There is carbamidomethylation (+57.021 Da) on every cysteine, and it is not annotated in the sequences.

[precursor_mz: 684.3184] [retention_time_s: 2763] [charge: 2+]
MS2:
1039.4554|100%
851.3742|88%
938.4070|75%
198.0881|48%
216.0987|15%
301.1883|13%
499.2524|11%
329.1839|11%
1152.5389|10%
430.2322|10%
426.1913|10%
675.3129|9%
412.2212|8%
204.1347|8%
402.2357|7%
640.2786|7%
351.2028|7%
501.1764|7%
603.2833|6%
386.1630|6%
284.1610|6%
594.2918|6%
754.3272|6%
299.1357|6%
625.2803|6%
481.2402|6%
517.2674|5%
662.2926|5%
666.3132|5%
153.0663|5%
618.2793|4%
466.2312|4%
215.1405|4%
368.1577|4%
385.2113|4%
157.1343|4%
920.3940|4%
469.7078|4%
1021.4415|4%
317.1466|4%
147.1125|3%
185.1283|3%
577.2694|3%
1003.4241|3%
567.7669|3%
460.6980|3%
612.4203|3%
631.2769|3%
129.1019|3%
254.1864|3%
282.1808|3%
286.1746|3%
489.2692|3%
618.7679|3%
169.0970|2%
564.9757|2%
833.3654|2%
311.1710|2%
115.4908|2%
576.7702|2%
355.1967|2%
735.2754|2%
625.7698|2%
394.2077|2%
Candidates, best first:
#1 GSALTSPCQDFGK [0.99]
Modified residues: only the fixed ones
Formula: C57H90N16O21S
Monoisotopic mass: 1366.6187 Da
Neutral mass: 1366.622 Da
Order not shown by the fragments: G1-A3
Fragment assignments:
* 129.1019 = y1-H2O
* 147.1125 = y1
* 157.1343 = internal-AL-CO
* 185.1283 = internal-AL
* 198.0881 = b3-H2O
* 204.1347 = y2
* 215.1405 = internal-LT
* 216.0987 = b3
* 286.1746 = internal-ALT
* 301.1883 = a4
* 311.1710 = b4-H2O
* 329.1839 = b4
* 351.2028 = y3
* 402.2357 = a5
* 412.2212 = b5-H2O
* 426.1913 = y7++
* 430.2322 = b5
* 460.6980 = y8-H2O++
* 466.2312 = y4
* 469.7078 = y8++
* 489.2692 = a6
* 499.2524 = b6-H2O
* 501.1764 = internal-PCQD
* 517.2674 = b6
* 567.7669 = y10-H2O++
* 576.7702 = y10++
* 577.2694 = y5-NH3
* 594.2918 = y5
* 603.2833 = y11-H2O++
* 675.3129 = precursor-H2O++
* 754.3272 = y6
* 833.3654 = y7-H2O
* 851.3742 = y7
* 920.3940 = y8-H2O
* 938.4070 = y8
* 1021.4415 = y9-H2O
* 1039.4554 = y9
* 1152.5389 = y10

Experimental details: The peptides result from digestion with trypsin. Precursors were fragmented using HCD; instrument: Orbitrap Fusion Lumos.